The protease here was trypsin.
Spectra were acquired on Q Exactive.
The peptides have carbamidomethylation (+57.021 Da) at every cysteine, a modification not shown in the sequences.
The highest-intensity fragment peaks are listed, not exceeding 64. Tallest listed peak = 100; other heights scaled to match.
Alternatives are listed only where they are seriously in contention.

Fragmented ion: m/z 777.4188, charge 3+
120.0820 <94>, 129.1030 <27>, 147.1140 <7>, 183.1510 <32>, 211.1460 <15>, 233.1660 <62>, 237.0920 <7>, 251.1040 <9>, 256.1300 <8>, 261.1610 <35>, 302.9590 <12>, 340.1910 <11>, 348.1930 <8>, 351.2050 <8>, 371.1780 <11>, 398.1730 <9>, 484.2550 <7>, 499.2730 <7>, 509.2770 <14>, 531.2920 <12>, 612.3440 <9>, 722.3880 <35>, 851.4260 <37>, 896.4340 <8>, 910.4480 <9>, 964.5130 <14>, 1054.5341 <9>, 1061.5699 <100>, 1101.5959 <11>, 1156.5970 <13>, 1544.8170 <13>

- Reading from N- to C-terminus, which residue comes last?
  Lysine, written K.

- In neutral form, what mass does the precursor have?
  Subtract 1.00728 from the m/z and multiply the result by 3: 2329.235 Da.

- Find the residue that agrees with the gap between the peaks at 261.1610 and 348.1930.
  Gap: 87.0320 | Match: serine (S) | Residue mass: 87.0320

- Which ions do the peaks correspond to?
  1061.5699: y11
120.0820: F immonium
233.1660: a2
851.4260: y9
722.3880: y8
261.1610: b2
183.1510: IP-CO internal
129.1030: y1-H2O
211.1460: IP internal
509.2770: y5
964.5130: y10
1544.8170: y15
1156.5970: b9
531.2920: y11^2
340.1910: PLE internal
371.1780: PCI internal
251.1040: SY internal
398.1730: SYF internal
351.2050: y3
348.1930: b3
499.2730: KPCI internal
147.1140: y1

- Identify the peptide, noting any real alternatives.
  * FLSYFKPCIIPLEGGVASGFK | 0.99

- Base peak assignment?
  At m/z 1061.5699: y11, corresponding to the last 11 residues (PLEGGVASGFK), charge 1+.

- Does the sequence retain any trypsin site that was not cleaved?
  No missed cleavages.

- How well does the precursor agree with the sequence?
  Against the calculated m/z of 777.4133, the error is +7.1 ppm.